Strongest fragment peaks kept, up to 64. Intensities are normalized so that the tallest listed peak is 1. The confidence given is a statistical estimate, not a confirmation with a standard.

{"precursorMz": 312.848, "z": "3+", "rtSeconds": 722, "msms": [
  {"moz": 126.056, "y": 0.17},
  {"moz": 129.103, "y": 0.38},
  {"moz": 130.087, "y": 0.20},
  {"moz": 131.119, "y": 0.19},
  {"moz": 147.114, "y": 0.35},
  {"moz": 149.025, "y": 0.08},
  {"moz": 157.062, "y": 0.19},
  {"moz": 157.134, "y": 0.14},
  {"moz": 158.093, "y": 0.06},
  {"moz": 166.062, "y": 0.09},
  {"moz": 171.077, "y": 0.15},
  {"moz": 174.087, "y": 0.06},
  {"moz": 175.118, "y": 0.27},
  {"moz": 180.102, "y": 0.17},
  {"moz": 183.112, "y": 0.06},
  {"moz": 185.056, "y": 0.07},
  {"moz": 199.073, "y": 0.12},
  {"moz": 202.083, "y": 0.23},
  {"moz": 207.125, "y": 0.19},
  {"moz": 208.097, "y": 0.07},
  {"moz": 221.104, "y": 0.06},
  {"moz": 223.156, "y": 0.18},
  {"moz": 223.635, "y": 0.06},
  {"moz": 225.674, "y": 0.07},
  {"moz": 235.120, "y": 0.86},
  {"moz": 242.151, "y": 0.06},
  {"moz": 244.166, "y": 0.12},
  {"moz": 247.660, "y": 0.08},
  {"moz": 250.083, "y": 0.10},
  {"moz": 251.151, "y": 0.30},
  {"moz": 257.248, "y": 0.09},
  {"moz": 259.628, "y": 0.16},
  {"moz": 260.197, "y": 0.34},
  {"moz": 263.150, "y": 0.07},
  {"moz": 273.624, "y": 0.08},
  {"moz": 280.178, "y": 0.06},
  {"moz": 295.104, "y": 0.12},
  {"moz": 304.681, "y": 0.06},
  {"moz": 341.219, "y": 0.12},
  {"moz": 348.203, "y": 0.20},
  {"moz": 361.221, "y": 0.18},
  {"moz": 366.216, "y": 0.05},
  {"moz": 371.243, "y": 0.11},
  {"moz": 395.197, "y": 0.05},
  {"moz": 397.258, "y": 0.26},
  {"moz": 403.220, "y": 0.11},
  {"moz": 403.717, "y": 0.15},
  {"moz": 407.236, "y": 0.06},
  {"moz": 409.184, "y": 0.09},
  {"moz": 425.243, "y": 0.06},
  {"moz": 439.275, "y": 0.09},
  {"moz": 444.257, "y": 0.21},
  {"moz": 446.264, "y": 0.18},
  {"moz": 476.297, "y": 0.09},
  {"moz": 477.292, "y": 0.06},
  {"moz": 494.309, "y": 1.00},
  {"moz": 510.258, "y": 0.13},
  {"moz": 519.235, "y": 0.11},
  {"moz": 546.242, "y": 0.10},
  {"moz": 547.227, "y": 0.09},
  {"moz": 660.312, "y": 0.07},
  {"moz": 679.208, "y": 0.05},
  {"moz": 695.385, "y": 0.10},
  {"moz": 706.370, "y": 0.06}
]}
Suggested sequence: LQSNPHLK [very strong]
Monoisotopic mass: 935.5189 Da
Matched intensity: 35%
Bond coverage: 6 of 7
Protein match: Aminoacylase-1 (ACY1, Q03154)
Location: 237-244
Precursor neutral mass: 935.522 Da
Ion assignments:
y1-H2O	129.103
y1-NH3	130.087
y1	147.114
b2	242.151
y4++	247.660
y2	260.197
y5++	304.681
int(PHL)	348.203
y3	397.258
y7-H2O++	403.220
y7-NH3++	403.717
y4-H2O	476.297
y4	494.309
b6-NH3	660.312
y6	695.385

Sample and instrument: Organism: Homo sapiens. The sample: material: subcutaneous abdominal adipose tissue; clinical group: morbid obesity; time: baseline (at surgery). Digestion of the proteins employed trypsin. Mass spectrometer Q Exactive HF, fragmentation HCD.